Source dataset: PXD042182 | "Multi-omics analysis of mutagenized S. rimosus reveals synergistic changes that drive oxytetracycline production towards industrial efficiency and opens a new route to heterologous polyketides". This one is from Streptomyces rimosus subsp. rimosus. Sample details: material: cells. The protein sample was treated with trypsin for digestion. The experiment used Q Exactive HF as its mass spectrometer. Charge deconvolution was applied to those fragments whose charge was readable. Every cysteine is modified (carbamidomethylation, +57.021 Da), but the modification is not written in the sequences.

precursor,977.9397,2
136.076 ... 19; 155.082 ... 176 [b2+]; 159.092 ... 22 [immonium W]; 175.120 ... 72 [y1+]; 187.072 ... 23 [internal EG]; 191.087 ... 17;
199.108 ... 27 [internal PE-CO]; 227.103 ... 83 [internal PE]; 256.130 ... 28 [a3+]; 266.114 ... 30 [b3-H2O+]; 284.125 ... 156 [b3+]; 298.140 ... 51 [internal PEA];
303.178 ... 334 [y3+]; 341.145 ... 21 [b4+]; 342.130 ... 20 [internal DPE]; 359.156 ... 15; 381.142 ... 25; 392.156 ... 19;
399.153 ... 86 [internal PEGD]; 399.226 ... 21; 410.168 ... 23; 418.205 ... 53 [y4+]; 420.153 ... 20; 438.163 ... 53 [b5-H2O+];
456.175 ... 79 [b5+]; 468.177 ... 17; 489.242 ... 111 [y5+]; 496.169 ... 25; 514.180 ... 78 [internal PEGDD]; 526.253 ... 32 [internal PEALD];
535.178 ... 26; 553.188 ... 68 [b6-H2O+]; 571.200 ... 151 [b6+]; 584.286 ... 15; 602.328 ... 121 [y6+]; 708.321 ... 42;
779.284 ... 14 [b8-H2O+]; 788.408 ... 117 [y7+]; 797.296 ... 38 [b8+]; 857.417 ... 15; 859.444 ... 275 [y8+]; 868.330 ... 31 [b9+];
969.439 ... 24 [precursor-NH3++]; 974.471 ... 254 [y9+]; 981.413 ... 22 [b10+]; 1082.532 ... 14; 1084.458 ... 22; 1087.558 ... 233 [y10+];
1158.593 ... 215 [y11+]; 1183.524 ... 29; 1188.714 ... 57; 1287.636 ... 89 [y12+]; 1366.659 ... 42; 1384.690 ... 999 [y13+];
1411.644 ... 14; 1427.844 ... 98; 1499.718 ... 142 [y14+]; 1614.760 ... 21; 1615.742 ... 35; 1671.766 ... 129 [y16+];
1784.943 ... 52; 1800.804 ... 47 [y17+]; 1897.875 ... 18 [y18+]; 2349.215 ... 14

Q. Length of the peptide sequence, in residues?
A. Residue count: 19.

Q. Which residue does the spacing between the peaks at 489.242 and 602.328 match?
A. The observed gap, 113.086, agrees with the residue mass of leucine or isoleucine (L/I), 113.084.

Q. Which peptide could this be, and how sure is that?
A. GPEGDDPEALDAWLADGAR
Assignment confidence: high

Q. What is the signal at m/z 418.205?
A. It is y4+ at m/z 418.205: the last 4 residues (DGAR), charge 1+.

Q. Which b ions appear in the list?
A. b2, b3, b4, b5, b6, b8, b9 and b10.